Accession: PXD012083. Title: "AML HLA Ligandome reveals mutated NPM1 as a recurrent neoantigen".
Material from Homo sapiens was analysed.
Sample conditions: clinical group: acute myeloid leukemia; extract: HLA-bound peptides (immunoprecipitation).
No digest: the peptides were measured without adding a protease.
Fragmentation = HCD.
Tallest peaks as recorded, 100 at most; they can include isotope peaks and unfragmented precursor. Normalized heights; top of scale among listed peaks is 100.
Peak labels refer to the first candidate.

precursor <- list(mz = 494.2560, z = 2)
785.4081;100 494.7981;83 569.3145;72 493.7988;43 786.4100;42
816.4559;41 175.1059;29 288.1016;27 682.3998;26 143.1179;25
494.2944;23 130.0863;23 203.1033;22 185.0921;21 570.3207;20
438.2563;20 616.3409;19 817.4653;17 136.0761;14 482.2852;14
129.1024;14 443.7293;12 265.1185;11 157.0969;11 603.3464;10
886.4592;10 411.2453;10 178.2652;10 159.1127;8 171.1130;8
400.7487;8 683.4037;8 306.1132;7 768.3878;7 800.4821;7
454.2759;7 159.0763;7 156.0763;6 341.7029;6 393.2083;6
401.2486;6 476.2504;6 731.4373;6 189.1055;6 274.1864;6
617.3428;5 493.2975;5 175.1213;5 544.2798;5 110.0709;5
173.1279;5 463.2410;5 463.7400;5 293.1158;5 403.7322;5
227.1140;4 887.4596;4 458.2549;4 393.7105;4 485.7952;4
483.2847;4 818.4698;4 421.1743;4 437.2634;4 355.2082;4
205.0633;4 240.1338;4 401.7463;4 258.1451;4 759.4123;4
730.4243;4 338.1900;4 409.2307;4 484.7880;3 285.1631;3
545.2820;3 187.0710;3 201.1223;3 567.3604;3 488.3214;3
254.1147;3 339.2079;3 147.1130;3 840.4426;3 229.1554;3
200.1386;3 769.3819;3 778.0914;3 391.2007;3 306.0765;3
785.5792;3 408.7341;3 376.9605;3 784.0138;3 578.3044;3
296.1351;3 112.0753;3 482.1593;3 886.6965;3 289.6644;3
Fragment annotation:
175.1213  y1
274.1864  y2
411.2453  y3
482.2852  y4
569.3145  y5
285.1631  y5++
682.3998  y6
341.7029  y6++
785.4081  y7
393.2083  y7++
886.4592  y8
443.7293  y8++
203.1033  b2
306.1132  b3
768.3878  y7-NH3
185.0921  b2-H2O
288.1016  b3-H2O
175.1059  a2
159.0763  int SA
173.1279  int IS-CO
201.1223  int IS
205.0633  int TC
296.1351  int SAH
110.0709  imm. H
393.7105  y7++ 13C
483.2847  y4 13C
570.3207  y5 13C
683.4037  y6 13C
786.4100  y7 13C
887.4596  y8 13C
Rank 1: TTCISAHVR (prob. 99%)
PTMs: none | Molecular formula: C40H70N14O13S | Calculated monoisotopic mass: 986.4967 Da | Matched intensity: 45% | Bond coverage: 8 of 8 | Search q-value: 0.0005 | From protein: NADH dehydrogenase [ubiquinone] 1 alpha subcomplex subunit 11 (NDUFA11, Q86Y39) | Taxon: Homo sapiens | Precursor neutral mass: 986.497 Da | Order taken from the database: none